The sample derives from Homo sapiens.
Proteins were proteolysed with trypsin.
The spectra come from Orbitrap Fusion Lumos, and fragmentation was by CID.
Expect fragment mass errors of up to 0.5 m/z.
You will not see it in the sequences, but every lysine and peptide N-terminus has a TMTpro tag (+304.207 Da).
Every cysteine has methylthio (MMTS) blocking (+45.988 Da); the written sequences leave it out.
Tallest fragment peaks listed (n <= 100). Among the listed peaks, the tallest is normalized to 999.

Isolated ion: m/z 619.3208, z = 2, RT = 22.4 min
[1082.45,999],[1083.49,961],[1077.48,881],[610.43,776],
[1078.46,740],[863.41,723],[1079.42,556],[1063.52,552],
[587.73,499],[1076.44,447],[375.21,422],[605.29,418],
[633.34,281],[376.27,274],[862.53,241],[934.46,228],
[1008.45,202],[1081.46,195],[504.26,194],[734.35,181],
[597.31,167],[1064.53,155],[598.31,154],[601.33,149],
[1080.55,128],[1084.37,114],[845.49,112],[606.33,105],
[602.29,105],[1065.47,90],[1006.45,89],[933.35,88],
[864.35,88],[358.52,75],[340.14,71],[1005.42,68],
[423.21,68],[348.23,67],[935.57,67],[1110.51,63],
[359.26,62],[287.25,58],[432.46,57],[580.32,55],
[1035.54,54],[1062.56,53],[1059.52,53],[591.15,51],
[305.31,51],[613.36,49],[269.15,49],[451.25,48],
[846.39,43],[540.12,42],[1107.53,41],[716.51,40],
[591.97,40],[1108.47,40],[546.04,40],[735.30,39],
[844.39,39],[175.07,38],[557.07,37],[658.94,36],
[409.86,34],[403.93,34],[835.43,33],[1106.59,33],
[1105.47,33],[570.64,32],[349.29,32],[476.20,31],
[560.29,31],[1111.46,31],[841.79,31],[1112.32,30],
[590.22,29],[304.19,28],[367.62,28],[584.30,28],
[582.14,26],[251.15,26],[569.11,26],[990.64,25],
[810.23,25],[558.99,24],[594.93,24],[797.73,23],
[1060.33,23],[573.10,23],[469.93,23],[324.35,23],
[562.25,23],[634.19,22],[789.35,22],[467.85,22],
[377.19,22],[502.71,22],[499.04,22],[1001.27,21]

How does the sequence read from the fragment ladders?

The neutral mass is 1236.627 Da for the 2+ precursor at m/z 619.3208.

y-ion ladder, read starting at the C-terminus, from H2O plus a proton (19.018):
y1 175.07: +156.05 = R
y2 304.19: +129.12 = E
y3 375.21: +71.02 = A
y5 605.29: +230.08 = maybe D + D, or E + T, or M + V; order not shown
y6 734.35: +129.06 = E
y7 862.53: +128.18 = Q
The gap from the last y ion to the whole peptide (MH+) is 375.10, which corresponds to A with the terminal +304.21

b series, reading in from the N-terminus, initial value a proton (1.007):
b1 376.27: +375.26 = A with the terminal +304.21
b3 633.34: +257.07 = maybe A + W, or E + Q, or R + T; order not shown
b5 863.41: +230.07 = maybe D + D, or E + T, or M + V; order not shown
b6 934.46: +71.05 = A
b7 1063.52: +129.06 = E
Remaining mass between the last b ion and MH+ - H2O: 156.10 = R

Together the steps give AQE[230.07 Da]AER, with each open stretch written as its mass.

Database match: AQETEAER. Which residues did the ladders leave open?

- TE: calculated 230.090, observed 230.07
Calculated mass 1236.627 Da; observed 1236.627 Da.

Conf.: very strong
Peaks accounted for: y1 175.07; y2 304.19; a1 348.23; y3 375.21; b1 376.27; b1 iso1 377.19; y4 or b2 504.26; y5 605.29; y5 iso1 606.33; precursor-H2O++ 610.43; b3 633.34; b3 iso1 634.19; y6 734.35; y6 iso1 735.30; a5 835.43; y7-H2O 844.39; b5-H2O 845.49; y7 862.53; b5 863.41; b5 iso1 864.35; b6 934.46; b6 iso1 935.57; a7 1035.54; b7 1063.52; b7 iso1 1064.53